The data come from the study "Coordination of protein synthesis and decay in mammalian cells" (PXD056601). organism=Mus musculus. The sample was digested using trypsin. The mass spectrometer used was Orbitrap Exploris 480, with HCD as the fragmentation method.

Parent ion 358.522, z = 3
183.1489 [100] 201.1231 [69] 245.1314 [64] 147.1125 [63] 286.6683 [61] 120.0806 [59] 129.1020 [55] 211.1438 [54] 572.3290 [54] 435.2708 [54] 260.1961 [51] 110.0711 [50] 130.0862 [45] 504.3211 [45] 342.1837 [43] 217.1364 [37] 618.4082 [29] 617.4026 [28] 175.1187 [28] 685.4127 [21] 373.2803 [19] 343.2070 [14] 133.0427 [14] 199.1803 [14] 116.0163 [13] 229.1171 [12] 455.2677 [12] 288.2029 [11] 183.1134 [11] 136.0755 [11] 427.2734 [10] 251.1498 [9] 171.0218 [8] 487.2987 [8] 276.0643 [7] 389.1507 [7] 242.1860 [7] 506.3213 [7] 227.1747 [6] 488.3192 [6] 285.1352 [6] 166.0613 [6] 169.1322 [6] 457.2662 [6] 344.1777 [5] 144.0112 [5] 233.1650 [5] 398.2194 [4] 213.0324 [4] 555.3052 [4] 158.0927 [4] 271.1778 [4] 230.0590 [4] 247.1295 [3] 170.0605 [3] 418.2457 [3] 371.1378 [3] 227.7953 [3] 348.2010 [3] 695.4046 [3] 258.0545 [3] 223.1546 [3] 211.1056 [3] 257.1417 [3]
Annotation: y1 +R at 175.1187, y2 +L at 288.2029, y3 +F at 435.2708, y4 +H at 572.3290, y4^2 at 286.6683, y5 +I at 685.4127, y5^2 at 343.2070, y7^2 +DI at 457.2662, b2 +C[Carbamidomethyl]D at 276.0643, b3 +I at 389.1507, y1-17 at 158.0927, y2-17 at 271.1778, y3-17 at 418.2457, y4-17 at 555.3052, b2-18 at 258.0545, b3-18 at 371.1378, a1 at 133.0427, internal-IHF at 398.2194, immonium H at 110.0711, immonium F at 120.0806
Rank 1: C[Carbamidomethyl]DIIHFLR (confidence 0.99)
Chemical formula: C48H76N14O12S
Explained intensity: 31%
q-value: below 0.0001
Source protein: Tip-associated protein (Nxf3, Q4ZGD9)
Location: 392-399
Protein's organism: Mus musculus
Residues the ladder does not order: none